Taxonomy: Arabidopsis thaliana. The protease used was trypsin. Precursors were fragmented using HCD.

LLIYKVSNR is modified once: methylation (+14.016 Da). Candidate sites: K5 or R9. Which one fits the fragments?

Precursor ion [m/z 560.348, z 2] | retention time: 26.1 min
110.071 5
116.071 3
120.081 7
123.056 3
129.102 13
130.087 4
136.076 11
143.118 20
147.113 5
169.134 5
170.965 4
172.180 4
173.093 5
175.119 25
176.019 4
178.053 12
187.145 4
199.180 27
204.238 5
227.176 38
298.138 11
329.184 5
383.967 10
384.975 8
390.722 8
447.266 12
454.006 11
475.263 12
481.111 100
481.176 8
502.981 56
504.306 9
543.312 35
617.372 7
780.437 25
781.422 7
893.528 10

On the basis of y1 at 175.119 and y4 at 475.263, the site that fits is K5, not R9. The modification is on K5: LLIYK(+14.02)VSNR.

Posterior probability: 0.90
Marked peaks: 227.176 b2, 199.180 a2, 780.437 y6, 175.119 y1, 447.266 y7 2+, 475.263 y4, 136.076 Imm-Y, 893.528 y7, 390.722 y6 2+, 617.372 y5